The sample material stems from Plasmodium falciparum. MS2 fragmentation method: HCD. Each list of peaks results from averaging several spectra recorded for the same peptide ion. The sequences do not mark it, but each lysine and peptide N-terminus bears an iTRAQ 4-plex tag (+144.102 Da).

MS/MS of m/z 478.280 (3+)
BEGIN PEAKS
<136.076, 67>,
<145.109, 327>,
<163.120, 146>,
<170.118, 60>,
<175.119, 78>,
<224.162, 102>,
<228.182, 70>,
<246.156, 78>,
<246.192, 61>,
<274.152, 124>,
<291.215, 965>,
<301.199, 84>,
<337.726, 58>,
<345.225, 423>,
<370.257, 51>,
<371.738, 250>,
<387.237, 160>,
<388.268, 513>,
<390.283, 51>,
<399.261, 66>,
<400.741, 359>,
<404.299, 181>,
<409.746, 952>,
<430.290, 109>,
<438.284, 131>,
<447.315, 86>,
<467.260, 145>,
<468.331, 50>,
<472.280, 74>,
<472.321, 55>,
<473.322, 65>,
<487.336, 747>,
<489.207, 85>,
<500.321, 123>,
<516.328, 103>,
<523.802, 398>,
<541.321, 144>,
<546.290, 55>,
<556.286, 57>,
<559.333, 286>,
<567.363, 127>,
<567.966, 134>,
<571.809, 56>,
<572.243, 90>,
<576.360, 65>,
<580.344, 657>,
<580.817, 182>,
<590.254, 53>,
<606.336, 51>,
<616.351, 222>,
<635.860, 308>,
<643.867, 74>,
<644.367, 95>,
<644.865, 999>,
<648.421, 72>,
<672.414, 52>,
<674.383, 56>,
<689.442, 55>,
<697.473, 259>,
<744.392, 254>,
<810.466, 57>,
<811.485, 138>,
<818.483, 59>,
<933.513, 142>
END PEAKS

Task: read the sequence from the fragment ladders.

With m/z 478.280 and charge 3+, the precursor has a neutral mass of 1431.818 Da.

Take water plus a proton (19.018) as the start and read the y series from the C-terminus:
y1 291.215: +272.197 = K(+144.10)
y2 447.315: +156.100 = R
y3 576.360: +129.045 = E
y4 689.442: +113.082 = L/I
y5 818.483: +129.041 = E
y6 933.513: +115.030 = D
Whole peptide (MH+) minus the last y ion: 499.31 = a gap, left open

Take a proton (1.007) as the start and read the b series from the N-terminus:
b1 274.152: +273.145 = E with the terminal +144.10
b2 387.237: +113.085 = L/I
b3 500.321: +113.084 = L/I
b5 744.392: +244.071 = a mass that would fit D + E, or M(+15.99) + P

Result: EIIDEIERK, 1431.818 Da (calculated). The ladders do not distinguish L from I.

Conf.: firm, 99%
Annotation:
  291.22 y1
  447.32 y2
  224.16 y2(2+)
  576.36 y3
  689.44 y4
  345.23 y4(2+)
  818.48 y5
  409.75 y5(2+)
  933.51 y6
  467.26 y6(2+)
  523.80 y7(2+)
  580.34 y8(2+)
  274.15 b1
  387.24 b2
  500.32 b3
  744.39 b5
  571.81 b8(2+)
  430.29 y2-NH3
  559.33 y3-NH3
  672.41 y4-NH3
  400.74 y5-H2O(2+)
  246.16 a1
  472.32 a3
  472.28 parent-H2O(3+)
  145.11 tag ion